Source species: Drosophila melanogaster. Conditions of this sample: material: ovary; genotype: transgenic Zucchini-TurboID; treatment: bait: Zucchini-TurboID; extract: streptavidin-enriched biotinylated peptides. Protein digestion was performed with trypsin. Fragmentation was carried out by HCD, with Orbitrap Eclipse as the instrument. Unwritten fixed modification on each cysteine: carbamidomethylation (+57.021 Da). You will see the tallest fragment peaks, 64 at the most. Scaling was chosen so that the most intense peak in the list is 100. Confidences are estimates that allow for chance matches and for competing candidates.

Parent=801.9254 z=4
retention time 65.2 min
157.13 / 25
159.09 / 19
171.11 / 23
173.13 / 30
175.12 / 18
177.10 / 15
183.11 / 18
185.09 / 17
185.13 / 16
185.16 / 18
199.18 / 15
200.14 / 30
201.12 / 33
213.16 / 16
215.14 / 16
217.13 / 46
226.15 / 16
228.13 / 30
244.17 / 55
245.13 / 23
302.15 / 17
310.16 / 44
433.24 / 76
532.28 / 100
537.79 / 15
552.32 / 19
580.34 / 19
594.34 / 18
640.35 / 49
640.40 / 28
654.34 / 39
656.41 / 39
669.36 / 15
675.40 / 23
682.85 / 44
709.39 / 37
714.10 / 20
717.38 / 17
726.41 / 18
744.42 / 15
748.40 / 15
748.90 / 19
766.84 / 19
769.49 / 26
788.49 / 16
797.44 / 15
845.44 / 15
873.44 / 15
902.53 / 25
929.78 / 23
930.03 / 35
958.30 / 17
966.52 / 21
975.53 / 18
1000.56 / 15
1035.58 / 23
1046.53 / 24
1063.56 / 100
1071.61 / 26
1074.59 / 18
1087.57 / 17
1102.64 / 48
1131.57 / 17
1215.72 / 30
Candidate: TKTASVELLGAMAFCAPKQLSSCLPSIVPK
Estimated confidence: probable, 90%
Precursor error: -1.0 ppm; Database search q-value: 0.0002; Source protein: Lethal (3) 80Fj, isoform A (l(3)80Fj, Q7PLL6); Protein positions: 1471-1500
Peaks accounted for: y2-18 at 226.15 | y2 at 244.17 | y6 at 640.40 | b7 at 717.38 | y17(2+) at 966.52 | b10 at 1000.56 | b11 at 1071.61 | y10 at 1087.57 | y21(2+) at 1131.57